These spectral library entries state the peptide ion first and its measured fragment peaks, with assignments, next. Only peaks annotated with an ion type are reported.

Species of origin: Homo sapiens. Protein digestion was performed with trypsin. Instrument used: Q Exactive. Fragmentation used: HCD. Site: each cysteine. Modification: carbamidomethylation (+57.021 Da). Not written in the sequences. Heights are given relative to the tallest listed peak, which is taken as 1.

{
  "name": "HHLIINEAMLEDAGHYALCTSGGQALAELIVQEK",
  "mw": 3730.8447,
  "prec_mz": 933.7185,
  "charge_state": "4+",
  "mz_values": [101.071,110.071,133.043,157.133,185.128,186.087,201.087,243.109,258.145,275.125,276.155,314.171,330.141,370.198,386.203,387.186,388.211,404.214,427.256,429.235,464.753,501.293,503.282,530.274,614.377,616.366,729.451,841.407,858.492,897.420,922.940,928.500,929.529,958.459,1015.001,1042.614,1059.542,1095.017,1113.651],
  "intensity_values": [0.16,0.26,0.20,0.15,0.18,0.18,0.15,0.19,0.18,0.76,0.26,0.25,0.15,0.20,0.34,0.37,0.18,0.54,0.17,0.23,0.34,0.23,0.96,0.17,0.18,0.52,0.36,0.17,0.50,0.22,0.19,0.22,1.00,0.55,0.59,0.52,0.18,0.20,0.32],
  "label": ["Q immonium","H immonium","C(cam) immonium","internal-AL-CO","internal-AL","internal-GQ","internal-EA","internal-GGQ","y2-H2O","b2","y2","internal-LAE","internal-SGGQ","b3-H2O","y3-H2O","y3-NH3","b3","y3","internal-LAEL","b7²⁺","b8²⁺","b4","y4","b9²⁺","b5","y5","y6","b15²⁺","y7","b25³⁺","b16²⁺","b8","y8","b17²⁺","b18²⁺","y9","b9","b19²⁺","y10"]
}
Estimated confidence: confident, 99%